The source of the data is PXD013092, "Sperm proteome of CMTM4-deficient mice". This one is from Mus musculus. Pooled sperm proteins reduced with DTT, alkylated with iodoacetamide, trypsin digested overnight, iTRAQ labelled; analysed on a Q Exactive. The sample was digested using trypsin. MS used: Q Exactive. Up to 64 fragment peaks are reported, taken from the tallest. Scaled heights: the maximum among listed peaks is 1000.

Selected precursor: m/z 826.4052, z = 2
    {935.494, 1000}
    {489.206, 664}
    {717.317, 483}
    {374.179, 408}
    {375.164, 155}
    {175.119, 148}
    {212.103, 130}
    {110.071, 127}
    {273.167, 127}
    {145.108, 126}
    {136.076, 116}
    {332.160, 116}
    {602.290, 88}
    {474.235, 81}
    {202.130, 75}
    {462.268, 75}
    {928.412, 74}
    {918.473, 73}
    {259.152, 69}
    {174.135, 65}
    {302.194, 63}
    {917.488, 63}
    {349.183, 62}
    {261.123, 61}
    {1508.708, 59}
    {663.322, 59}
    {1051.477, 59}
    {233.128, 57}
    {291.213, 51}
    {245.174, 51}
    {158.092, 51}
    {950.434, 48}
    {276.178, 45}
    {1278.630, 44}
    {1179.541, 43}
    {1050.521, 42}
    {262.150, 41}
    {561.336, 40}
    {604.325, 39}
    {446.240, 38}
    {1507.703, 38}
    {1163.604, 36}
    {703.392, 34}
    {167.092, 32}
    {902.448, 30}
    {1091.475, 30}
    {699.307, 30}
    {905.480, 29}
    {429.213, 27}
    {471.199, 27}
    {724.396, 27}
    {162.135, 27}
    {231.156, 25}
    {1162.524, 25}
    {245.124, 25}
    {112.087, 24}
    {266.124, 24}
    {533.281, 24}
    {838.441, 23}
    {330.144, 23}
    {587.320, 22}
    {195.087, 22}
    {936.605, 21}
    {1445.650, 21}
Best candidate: [iTRAQ4plex]-GGDDLDPNYVLSSR
How sure: firm, 99%
Mods: an iTRAQ 4-plex tag on the N-terminus | Precursor error: -0.8 ppm | Bond coverage: 13 of 13 | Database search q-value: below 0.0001 | Precursor neutral mass: 1650.796 Da | Residues whose order the peaks leave open: none
Fragment annotation:
    {935.494, 1000} (y8)
    {489.206, 664} (b4)
    {717.317, 483} (b6)
    {374.179, 408} (b3)
    {375.164, 155} (internal PNY)
    {175.119, 148} (y1)
    {212.103, 130} (internal PN)
    {110.071, 127} (unassigned)
    {273.167, 127} (unassigned)
    {145.108, 126} (whole tag)
    {136.076, 116} (imm Y)
    {332.160, 116} (y3-NH3)
    {602.290, 88} (b5)
    {474.235, 81} (internal PNYV)
    {202.130, 75} (b1)
    {462.268, 75} (y4)
    {928.412, 74} (b8)
    {918.473, 73} (y8-NH3)
    {259.152, 69} (b2)
    {174.135, 65} (a1)
    {302.194, 63} (unassigned)
    {917.488, 63} (y8-H2O)
    {349.183, 62} (y3)
    {261.123, 61} (unassigned)
    {1508.708, 59} (unassigned)
    {663.322, 59} (unassigned)
    {1051.477, 59} (unassigned)
    {233.128, 57} (unassigned)
    {291.213, 51} (unassigned)
    {245.174, 51} (unassigned)
    {158.092, 51} (y1-NH3)
    {950.434, 48} (unassigned)
    {276.178, 45} (unassigned)
    {1278.630, 44} (y11)
    {1179.541, 43} (unassigned)
    {1050.521, 42} (y9)
    {262.150, 41} (y2)
    {561.336, 40} (y5)
    {604.325, 39} (unassigned)
    {446.240, 38} (unassigned)
    {1507.703, 38} (unassigned)
    {1163.604, 36} (y10)
    {703.392, 34} (unassigned)
    {167.092, 32} (unassigned)
    {902.448, 30} (unassigned)
    {1091.475, 30} (b9)
    {699.307, 30} (b6-H2O)
    {905.480, 29} (unassigned)
    {429.213, 27} (unassigned)
    {471.199, 27} (b4-H2O)
    {724.396, 27} (y6)
    {162.135, 27} (unassigned)
    {231.156, 25} (a2)
    {1162.524, 25} (unassigned)
    {245.124, 25} (y2-NH3)
    {112.087, 24} (imm R-NH3)
    {266.124, 24} (unassigned)
    {533.281, 24} (unassigned)
    {838.441, 23} (y7)
    {330.144, 23} (unassigned)
    {587.320, 22} (internal PNYVL)
    {195.087, 22} (unassigned)
    {936.605, 21} (unassigned)
    {1445.650, 21} (unassigned)